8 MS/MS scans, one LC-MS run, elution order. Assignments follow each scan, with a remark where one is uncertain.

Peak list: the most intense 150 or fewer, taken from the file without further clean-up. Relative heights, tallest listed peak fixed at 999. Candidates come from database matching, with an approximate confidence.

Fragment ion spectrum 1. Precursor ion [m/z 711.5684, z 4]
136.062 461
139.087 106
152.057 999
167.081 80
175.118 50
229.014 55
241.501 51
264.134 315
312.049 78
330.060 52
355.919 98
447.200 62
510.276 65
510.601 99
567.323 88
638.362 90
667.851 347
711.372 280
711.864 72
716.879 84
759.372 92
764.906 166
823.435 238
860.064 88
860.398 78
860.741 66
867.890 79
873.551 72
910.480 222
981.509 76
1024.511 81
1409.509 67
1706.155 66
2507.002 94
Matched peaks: y1 +R at 175.118, y4 +YTK at 567.323, y5 +A at 638.362, y8 +GGA at 823.435, y9 +S at 910.480, y10 +A at 981.509, y26+++ at 860.064, b2-H3PO4 at 167.081, b3-H3PO4 at 264.134, y26+++ 13C at 860.398
Putative peptide: S[+79.9663]PPSTGSTYGSSQKEESAASGGAAYTKR at M+1
ID confidence: 0.80

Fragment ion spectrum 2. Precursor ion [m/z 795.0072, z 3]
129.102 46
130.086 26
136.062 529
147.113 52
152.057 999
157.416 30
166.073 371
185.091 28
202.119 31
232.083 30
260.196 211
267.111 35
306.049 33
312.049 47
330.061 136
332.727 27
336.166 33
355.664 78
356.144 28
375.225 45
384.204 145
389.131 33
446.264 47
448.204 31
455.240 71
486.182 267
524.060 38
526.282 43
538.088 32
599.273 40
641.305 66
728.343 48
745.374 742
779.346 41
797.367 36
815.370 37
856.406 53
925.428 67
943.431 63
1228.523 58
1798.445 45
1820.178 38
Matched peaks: y1 +K at 147.113, y2 +I at 260.196, y3 +D at 375.225, y4 +A at 446.264, y7 +PSD at 745.374, b3 +FVH at 384.204, b4 +A at 455.240, b5 +A at 526.282, b6 +D at 641.305, b7 +S at 728.343, b8 +S at 815.370, b9 +Q at 943.431, y1-H2O at 129.102, y1-NH3 at 130.086, y8-NH3 at 856.406, b7-H2O++ at 355.664, b8-H2O at 797.367, b9-H2O at 925.428, b12-H3PO4 at 1228.523, int SDAD at 389.131, int PSDAD at 486.182, int PSDADI at 599.273
Putative peptide: FVHAADSSQSES[+79.9663]PSQPSDADIK
ID confidence: 0.80
Alternative assignments: FVHAADSSQSESPS[+79.9663]QPSDADIK (0.10); FVHAADSSQS[+79.9663]ESPSQPSDADIK (0.10)
The doubt is over which residue is modified.

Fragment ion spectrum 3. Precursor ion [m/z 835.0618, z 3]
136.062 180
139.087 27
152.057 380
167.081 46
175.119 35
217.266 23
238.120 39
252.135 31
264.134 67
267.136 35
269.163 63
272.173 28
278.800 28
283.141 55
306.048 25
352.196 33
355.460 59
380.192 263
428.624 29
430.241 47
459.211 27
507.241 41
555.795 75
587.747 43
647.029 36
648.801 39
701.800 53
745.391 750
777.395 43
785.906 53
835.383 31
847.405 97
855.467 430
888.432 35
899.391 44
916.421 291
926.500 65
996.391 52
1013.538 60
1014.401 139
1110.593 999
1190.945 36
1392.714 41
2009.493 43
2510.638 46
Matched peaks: y1 +R at 175.119, y2 +P at 272.173, y4 +SA at 430.241, y8 at 855.467, y9 +A at 926.500, y10 +S at 1013.538, y11 +P at 1110.593, y11++ at 555.795, y14 +PGQ at 1392.714, y15++ +P at 745.391, b9 at 1014.401, b2-H3PO4 at 167.081, b3-H3PO4 at 264.134, b9-H3PO4 at 916.421, b9-H2O at 996.391, b10-H3PO4++ at 507.241, int PPG at 252.135, int GQP at 283.141, int GQPP at 380.192
Putative peptide: S[+79.9663]PPTQHTGQPPGQPSAPSQLSAPR
ID confidence: 0.85
Formula: C103H164N33O38P
Calculated mass: 2502.1653 Da
Precursor error: -0.7 ppm
Stretches of unproven order: S1-Q9, P11-Q13, P17-L20, S21-A22

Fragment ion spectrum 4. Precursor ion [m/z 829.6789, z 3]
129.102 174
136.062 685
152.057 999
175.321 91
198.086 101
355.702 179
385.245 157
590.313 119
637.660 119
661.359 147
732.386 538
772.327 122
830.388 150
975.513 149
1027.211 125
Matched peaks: y6 at 590.313, y7 +A at 661.359, y8 +A at 732.386, y11 +GSV at 975.513, y1-H2O at 129.102
Putative peptide: S[+79.9663]N[+0.9840]GGGASPFHC[+57.0215]GGTGSGSVAAAGEVSK
ID confidence: 0.55

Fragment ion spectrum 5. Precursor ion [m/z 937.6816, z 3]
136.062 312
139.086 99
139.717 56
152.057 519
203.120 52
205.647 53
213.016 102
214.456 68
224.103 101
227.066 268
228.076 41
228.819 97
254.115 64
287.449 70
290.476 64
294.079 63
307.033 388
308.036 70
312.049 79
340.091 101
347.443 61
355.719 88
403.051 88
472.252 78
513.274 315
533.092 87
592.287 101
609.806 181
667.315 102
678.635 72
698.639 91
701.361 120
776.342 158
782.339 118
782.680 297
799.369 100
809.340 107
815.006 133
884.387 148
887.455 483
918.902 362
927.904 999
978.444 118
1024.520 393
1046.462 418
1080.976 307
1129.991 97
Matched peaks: y5 at 513.274, y7 +ST at 701.361, y9 +SV at 887.455, y10 +H at 1024.520, y12++ +GH at 609.806, y13++ +D at 667.315, y17++ at 884.387, y18++ +S at 927.904, b3 +ATS[+79.9663] at 340.091, y18-H2O++ at 918.902
Putative peptide: ATS[+79.9663]PS[+79.9663]S[+79.9663]SVSGDFDDGHHSVSTPGPSR
ID confidence: 0.15
Alternative assignments: ATS[+79.9663]PSS[+79.9663]S[+79.9663]VSGDFDDGHHSVSTPGPSR (0.15); ATS[+79.9663]PS[+79.9663]SS[+79.9663]VSGDFDDGHHSVSTPGPSR (0.10); ATS[+79.9663]PS[+79.9663]SSVS[+79.9663]GDFDDGHHSVSTPGPSR (0.05)
The doubt is over which residue is modified.

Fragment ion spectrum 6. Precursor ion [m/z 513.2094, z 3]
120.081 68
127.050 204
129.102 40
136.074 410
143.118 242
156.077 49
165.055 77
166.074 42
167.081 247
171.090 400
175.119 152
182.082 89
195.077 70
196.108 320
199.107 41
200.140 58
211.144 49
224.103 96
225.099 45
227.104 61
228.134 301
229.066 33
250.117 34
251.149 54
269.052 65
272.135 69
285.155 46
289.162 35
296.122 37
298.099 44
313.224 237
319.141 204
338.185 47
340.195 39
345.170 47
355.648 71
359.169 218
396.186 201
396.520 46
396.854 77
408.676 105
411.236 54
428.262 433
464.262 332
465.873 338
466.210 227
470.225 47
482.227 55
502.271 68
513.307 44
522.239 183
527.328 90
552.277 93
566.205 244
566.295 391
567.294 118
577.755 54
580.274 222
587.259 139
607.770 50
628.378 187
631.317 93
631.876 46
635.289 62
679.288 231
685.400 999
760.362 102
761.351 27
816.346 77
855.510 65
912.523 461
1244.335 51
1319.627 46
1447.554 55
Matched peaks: y1 +Y at 182.082, y2 +H at 319.141, y4 +SC[+57.0215] at 566.205, y5 +L at 679.288, y6 +H at 816.346, y6++ at 408.676, y9++ +GGI at 522.239, y11++ +PE at 635.289, b2 +TS[+79.9663] at 269.052, y10-H2O++ at 577.755, b8-H3PO4 at 761.351, immonium Y at 136.074
Putative peptide: TS[+79.9663]PEGGIHLSC[+57.0215]HY
ID confidence: 0.85
Alternative assignments: T[+79.9663]SPEGGIHLSC[+57.0215]HY (0.10)
The doubt is over which residue is modified.
Formula: C62H93N18O24PS
Calculated mass: 1536.6068 Da
Precursor error: -0.3 ppm
Stretches of unproven order: T1-S2, P3-E4, G5-I7, S10-C11

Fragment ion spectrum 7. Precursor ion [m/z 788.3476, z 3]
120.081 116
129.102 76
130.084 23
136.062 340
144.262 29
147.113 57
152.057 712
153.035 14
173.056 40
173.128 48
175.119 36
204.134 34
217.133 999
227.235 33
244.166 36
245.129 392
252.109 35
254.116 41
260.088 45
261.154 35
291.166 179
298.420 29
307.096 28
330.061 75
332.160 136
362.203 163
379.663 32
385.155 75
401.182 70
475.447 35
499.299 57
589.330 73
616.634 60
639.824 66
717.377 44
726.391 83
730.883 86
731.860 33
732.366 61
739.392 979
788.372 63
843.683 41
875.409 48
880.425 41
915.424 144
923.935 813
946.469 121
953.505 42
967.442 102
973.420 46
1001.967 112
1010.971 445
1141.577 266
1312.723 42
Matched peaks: y1 +K at 147.113, y2 +G at 204.134, y3 +S at 291.166, y4 +A at 362.203, y6 +NL at 589.330, y7 +H at 726.391, y11 at 1141.577, y12++ +H at 639.824, y14++ +PS at 731.860, b2 +PF at 245.129, b3 +S at 332.160, y1-H2O at 129.102, y1-NH3 at 130.084, y17-H3PO4++ at 875.409, y18-H3PO4++ at 923.935, y20-H3PO4++ at 1010.971, b4-H2O at 401.182, a2 at 217.133, int HN at 252.109, immonium F at 120.081
Putative peptide: PFSSPSMS[+79.9663]PSHGMNIHNLASGK
ID confidence: 0.70
Alternative assignments: PFSSPS[+79.9663]MSPSHGMNIHNLASGK (0.25)
The doubt is over which residue is modified.

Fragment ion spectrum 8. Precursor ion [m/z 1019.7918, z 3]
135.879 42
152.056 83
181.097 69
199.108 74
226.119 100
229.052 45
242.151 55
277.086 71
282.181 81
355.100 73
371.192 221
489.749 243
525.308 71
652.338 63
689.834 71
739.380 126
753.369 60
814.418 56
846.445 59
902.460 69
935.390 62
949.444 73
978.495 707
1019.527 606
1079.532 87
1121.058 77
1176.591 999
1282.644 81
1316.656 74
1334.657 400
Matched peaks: y6 at 652.338, y7 +T at 753.369, y9 +PQ at 978.495, y9++ at 489.749, y10 +T at 1079.532, y11 +P at 1176.591, y13 +GT at 1334.657, y13-H2O at 1316.656, y16-H2O++ at 814.418, b3-H3PO4 at 282.181, b9-H3PO4 at 949.444, int PT-H2O at 181.097, int PT at 199.108, int PQ at 226.119
Putative peptide: LS[+79.9663]VGS[+79.9663]VTSRPST[+79.9663]PTLGTPTPQTMSVSTK
ID confidence: 0.20
Alternative assignments: LS[+79.9663]VGSVT[+79.9663]SRPST[+79.9663]PTLGTPTPQTMSVSTK (0.15); LSVGS[+79.9663]VT[+79.9663]SRPST[+79.9663]PTLGTPTPQTMSVSTK (0.15); LS[+79.9663]VGS[+79.9663]VTSRPS[+79.9663]TPTLGTPTPQTMSVSTK (0.10)
The doubt is over which residue is modified.

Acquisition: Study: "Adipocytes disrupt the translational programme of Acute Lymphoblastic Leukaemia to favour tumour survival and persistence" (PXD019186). In terms of species, the sample is from Homo sapiens. Sample details: strain: Nalm-6; material: leukaemia cells isolated from co-culture; health: acute lymphoblastic leukaemia; medium: RPMI 1640 with 10% FBS; extract: phosphopeptides (TiO2 enrichment). The protease used was trypsin. Spectra from Q Exactive.